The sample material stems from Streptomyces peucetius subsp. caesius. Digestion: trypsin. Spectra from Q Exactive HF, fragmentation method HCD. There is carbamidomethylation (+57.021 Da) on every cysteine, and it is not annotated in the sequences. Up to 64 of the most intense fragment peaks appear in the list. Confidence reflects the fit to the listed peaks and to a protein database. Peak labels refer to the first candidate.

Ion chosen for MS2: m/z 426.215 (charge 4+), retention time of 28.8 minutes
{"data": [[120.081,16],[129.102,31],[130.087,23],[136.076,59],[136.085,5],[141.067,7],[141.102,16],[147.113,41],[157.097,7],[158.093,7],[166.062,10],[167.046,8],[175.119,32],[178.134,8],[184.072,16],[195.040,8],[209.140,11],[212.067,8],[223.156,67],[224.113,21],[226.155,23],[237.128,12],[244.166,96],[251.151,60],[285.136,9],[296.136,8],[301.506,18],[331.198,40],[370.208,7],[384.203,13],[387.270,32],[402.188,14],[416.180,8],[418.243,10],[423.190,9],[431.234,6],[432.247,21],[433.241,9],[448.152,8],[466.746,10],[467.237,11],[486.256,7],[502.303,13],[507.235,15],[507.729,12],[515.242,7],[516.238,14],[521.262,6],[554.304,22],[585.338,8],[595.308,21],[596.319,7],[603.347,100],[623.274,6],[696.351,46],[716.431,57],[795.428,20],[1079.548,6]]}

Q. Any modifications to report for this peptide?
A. Nope.

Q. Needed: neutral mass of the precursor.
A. 1700.831 Da, found by subtracting 1.00728 from the m/z and multiplying the difference by 4.

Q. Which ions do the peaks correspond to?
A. 147.11 (y1 +K); 244.17 (y2 +P); 331.20 (y3 +S); 432.25 (y4 +T); 595.31 (y5 +Y); 696.35 (y6 +T); 795.43 (y7 +V); 466.75 (y8^2+ +H); 1079.55 (y9 +F); 129.10 (y1-18); 130.09 (y1-17); 226.16 (y2-18); 157.10 (y3-18^2+); 212.07 (b2-17); 296.14 (int SAH); 384.20 (int HVF); 521.26 (int HVFH); 120.08 (imm(F)); 136.08 (imm(Y))

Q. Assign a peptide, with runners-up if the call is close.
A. NNSAHVFHVTYTSPK, probability 99%

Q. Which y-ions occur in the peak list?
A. y1, y2, y3, y4, y5, y6, y7, y8 and y9.